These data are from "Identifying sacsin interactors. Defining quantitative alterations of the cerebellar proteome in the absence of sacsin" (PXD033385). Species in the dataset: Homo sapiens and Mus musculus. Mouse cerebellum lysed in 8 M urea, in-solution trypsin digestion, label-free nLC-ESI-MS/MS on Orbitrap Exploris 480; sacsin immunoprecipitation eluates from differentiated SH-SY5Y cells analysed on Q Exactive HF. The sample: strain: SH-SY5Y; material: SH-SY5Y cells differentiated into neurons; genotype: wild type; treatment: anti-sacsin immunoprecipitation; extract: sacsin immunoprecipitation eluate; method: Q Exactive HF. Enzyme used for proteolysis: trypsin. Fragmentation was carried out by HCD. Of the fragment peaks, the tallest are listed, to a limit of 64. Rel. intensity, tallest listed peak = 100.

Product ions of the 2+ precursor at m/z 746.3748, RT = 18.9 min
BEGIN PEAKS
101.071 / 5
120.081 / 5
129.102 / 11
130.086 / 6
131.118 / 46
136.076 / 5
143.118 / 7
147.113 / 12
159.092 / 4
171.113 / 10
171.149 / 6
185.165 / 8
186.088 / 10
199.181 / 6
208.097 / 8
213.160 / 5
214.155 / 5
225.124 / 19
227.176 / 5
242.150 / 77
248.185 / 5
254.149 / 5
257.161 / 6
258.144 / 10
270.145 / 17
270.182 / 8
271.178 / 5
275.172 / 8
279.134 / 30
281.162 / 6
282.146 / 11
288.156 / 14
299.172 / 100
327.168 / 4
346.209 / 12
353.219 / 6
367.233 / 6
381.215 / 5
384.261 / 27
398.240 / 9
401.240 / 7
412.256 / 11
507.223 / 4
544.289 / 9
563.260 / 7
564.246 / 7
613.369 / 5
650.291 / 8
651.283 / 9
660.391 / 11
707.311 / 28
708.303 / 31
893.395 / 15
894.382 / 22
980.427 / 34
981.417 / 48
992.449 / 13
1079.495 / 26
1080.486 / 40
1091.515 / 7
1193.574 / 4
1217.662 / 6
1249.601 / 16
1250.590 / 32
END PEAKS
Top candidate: LQGIVSWGSGC[+57.0215]AQK selected as M+1 - 0.90
Modified residues: carbamidomethylation on C11 | Backbone bonds with an ion: 11 of 13
Peak annotations: imm. Q at 101.071, y1-H2O at 129.102, y1-NH3 at 130.086, internal GI-CO at 143.118, y1 at 147.113, imm. W at 159.092, internal GI at 171.113, internal IV-CO at 185.165, internal QG at 186.088, internal IV at 213.160, a2 at 214.155, b2-NH3 at 225.124, b2 at 242.150, y2-H2O at 257.161, y2-NH3 at 258.144, internal GIV at 270.182, a3 at 271.178, y2 at 275.172, b3-H2O at 281.162, b3-NH3 at 282.146, b3 at 299.172, y3 at 346.209, a4 at 384.261, internal QGIV at 398.240, b4 at 412.256, y5 at 563.260, y6 at 650.291, y7 at 707.311, y8 at 893.395, y9 at 980.427, y10 at 1079.495, y12 at 1249.601